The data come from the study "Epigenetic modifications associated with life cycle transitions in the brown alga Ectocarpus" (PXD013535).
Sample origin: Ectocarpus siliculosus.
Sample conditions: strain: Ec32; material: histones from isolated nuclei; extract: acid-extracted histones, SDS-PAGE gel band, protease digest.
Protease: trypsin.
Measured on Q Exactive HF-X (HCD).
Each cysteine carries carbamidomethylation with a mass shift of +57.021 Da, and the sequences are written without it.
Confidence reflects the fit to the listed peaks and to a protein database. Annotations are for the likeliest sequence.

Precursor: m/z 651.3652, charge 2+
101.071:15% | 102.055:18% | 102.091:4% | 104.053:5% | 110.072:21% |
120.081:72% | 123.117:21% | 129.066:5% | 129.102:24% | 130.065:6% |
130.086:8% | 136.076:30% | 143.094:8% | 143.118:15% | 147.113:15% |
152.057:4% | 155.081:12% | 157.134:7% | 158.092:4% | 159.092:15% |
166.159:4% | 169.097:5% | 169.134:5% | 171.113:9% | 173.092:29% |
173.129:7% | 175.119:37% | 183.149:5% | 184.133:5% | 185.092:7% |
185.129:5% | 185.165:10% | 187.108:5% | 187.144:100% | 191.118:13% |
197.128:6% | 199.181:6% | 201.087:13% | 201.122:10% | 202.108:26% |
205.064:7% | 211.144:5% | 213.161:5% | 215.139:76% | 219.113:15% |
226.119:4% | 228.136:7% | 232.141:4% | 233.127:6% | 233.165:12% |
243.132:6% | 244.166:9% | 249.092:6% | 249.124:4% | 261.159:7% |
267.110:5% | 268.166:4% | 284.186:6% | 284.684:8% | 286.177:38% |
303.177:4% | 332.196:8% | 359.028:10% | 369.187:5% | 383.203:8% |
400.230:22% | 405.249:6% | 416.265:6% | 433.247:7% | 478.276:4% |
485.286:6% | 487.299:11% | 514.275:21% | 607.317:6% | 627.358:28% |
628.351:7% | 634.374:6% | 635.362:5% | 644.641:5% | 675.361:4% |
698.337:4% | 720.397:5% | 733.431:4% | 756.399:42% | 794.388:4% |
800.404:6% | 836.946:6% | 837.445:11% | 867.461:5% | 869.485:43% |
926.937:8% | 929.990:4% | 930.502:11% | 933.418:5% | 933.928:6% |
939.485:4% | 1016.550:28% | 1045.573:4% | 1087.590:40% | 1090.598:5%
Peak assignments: 175.119 [y1+ +R]; 303.177 [y2+ +Q]; 400.230 [y3+ +P]; 514.275 [y4+ +N]; 627.358 [y5+ +L]; 756.399 [y6+ +E]; 869.485 [y7+ +L]; 1016.550 [y8+ +F]; 1087.590 [y9+ +A]; 215.139 [b2+ +TL]; 286.177 [b3+ +A]; 433.247 [b4+ +F]; 158.092 [y1-NH3+]; 383.203 [y3-NH3+]; 197.128 [b2-H2O+]; 268.166 [b3-H2O+]; 187.144 [a2+]; 405.249 [a4+]; 157.134 [int LA-CO]; 185.129 [int LA]; 191.118 [int AF-CO]; 219.113 [int AF]; 226.119 [int PQ]; 228.136 [int LN]; 233.165 [int FL-CO]; 243.132 [int LE]; 261.159 [int FL]; 332.196 [int LAF]; 101.071 [immonium Q]; 102.055 [immonium E]; 120.081 [immonium F]
Best candidate: TLAFLELNPQR - 0.99
Modified residues: none | Theoretical neutral mass: 1300.7139 Da | Intensity explained: 55% | Cleavages seen: 9 of 10 | Protein: PB1 domain-containing protein (Esi_0043_0114, D8LN68) | Location: 132-142 | Precursor neutral mass: 1300.716 Da | Residues whose order the peaks leave open: T1-L2